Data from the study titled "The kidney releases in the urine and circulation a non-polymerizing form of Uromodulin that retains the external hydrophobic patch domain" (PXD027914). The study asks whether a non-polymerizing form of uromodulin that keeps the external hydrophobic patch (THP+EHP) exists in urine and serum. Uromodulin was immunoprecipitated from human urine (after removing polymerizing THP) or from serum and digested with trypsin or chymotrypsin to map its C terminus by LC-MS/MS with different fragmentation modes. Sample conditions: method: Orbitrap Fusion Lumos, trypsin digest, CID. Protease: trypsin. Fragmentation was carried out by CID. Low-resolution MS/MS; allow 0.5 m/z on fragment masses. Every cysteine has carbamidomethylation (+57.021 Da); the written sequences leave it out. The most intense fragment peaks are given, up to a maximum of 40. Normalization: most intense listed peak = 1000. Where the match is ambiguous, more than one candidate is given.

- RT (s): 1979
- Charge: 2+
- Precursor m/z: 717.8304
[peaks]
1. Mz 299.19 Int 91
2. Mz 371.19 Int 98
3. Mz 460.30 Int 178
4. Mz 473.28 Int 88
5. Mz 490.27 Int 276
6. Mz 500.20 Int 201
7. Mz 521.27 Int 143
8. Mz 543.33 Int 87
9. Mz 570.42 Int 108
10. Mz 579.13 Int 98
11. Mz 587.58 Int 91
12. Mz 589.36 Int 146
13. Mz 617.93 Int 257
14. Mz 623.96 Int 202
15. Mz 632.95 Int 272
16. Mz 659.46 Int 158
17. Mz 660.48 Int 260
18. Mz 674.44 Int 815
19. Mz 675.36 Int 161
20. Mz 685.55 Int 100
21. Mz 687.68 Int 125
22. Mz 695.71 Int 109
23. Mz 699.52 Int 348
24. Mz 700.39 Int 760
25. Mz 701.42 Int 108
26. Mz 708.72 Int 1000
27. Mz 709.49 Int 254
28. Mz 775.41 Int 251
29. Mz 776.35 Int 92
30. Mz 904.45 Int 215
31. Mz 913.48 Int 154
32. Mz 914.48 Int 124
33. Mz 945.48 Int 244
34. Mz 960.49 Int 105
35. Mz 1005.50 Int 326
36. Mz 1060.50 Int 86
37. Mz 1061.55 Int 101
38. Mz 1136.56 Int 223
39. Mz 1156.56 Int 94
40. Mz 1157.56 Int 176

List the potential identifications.
VAQMTEDAVDAER
Conf.: 99%

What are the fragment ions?
490.27 → y4
589.36 → y5 +V
660.48 → y6 +A
904.45 → y8 +ED
1005.50 → y9 +T
1136.56 → y10 +M
632.95 → y11++ +Q
299.19 → b3 +VAQ
945.48 → b9
1060.50 → b10 +D
473.28 → y4-NH3
775.41 → y7 or b7
708.72 → prec-H2O++

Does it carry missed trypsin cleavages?
Count: 0.